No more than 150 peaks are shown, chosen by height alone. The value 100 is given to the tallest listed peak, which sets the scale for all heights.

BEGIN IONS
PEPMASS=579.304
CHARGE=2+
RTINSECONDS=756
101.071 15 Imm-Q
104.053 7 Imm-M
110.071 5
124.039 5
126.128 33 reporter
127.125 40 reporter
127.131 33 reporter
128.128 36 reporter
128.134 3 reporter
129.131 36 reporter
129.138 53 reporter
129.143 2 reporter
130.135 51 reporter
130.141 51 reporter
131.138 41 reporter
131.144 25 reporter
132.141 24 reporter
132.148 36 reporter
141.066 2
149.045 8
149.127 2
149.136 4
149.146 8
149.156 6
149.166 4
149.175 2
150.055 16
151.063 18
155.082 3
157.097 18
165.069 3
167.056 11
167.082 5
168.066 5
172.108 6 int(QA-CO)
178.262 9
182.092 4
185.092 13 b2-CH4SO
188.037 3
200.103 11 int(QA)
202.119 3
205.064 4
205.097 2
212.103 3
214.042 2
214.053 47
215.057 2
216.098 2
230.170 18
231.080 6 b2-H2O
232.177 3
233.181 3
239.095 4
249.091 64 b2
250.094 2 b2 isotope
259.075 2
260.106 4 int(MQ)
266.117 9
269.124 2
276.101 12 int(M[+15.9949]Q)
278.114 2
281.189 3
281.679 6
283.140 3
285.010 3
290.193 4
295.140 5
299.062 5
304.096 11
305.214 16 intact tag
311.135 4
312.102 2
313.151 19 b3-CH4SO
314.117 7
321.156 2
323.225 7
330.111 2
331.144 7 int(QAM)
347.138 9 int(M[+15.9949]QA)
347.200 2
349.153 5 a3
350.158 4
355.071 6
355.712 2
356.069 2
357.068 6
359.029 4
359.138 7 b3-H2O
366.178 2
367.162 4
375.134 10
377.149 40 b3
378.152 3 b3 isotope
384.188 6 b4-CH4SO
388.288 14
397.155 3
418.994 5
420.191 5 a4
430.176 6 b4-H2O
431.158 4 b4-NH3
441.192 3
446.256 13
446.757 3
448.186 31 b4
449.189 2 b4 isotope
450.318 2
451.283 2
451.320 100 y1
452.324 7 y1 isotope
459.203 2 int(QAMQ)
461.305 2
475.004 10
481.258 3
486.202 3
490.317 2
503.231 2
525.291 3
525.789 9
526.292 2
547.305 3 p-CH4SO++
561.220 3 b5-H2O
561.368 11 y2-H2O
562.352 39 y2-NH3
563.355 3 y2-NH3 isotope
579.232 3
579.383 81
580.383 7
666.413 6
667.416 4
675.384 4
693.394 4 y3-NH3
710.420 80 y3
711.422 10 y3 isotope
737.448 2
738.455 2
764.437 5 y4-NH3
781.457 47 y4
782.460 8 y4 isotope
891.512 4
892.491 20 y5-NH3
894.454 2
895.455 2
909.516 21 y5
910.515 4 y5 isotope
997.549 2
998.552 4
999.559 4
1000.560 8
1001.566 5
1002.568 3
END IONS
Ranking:
- TM[+15.9949]QAMQK[+304.2071] (95%)
Modified residues: oxidation on M2 and a TMTpro tag on K7
Chemical formula: C41[13C]7H85N11[15N]2O15S2
Calculated monoisotopic mass: 1156.5905 Da
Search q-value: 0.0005
Precursor neutral mass: 1156.593 Da

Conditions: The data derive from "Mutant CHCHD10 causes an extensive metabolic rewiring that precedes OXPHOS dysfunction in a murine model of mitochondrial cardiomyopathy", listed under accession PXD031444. The sample material stems from Mus musculus. Sample conditions: material: heart. The protein sample was treated with trypsin for digestion. Mass spectrometer: Orbitrap Fusion Lumos. Fragmentation method: HCD.